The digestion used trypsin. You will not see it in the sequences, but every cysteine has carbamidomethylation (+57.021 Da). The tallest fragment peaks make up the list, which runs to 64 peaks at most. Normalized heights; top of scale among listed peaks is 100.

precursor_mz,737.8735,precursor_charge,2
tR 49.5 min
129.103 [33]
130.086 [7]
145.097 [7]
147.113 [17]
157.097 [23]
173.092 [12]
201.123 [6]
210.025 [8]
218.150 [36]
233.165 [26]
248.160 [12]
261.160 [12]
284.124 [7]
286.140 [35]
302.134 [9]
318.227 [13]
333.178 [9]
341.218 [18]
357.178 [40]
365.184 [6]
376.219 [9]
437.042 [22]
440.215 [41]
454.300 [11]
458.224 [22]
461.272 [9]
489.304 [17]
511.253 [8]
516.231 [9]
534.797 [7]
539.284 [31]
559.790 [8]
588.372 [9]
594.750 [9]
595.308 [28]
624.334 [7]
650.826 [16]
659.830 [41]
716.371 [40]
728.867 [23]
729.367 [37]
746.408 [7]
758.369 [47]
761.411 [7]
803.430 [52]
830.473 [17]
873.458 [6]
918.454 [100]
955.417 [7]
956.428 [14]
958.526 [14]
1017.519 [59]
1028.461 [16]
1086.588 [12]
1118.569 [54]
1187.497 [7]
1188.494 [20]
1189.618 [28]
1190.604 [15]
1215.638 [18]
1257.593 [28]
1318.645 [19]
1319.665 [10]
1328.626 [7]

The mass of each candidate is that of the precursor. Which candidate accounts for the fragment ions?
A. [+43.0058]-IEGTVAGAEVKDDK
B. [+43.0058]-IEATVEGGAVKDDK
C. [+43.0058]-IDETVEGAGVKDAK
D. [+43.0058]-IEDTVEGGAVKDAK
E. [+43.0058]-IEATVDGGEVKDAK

Result: E, [+43.0058]-IEATVDGGEVKDAK.

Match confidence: fairly high
Fragment matches: 129.10: a1, 130.09: y1-NH3, 145.10: int AT-CO, 147.11: y1, 157.10: b1, 173.09: int AT, 201.12: y2-NH3, 218.15: y2, 284.12: int EAT-H2O, 286.14: b2, 302.13: int EAT, 333.18: y3, 357.18: b3, 440.22: b4-H2O, 458.22: b4, 461.27: y4, 539.28: b5-H2O, 559.79: y11++, 595.31: y12++, 650.83: y13-H2O++, 659.83: y13++, 728.87: prec-H2O++, 729.37: prec-NH3++, 746.41: y7, 803.43: y8, 918.45: y9, 1017.52: y10, 1118.57: y11, 1189.62: y12, 1257.59: b12, 1318.65: y13, 1328.63: b13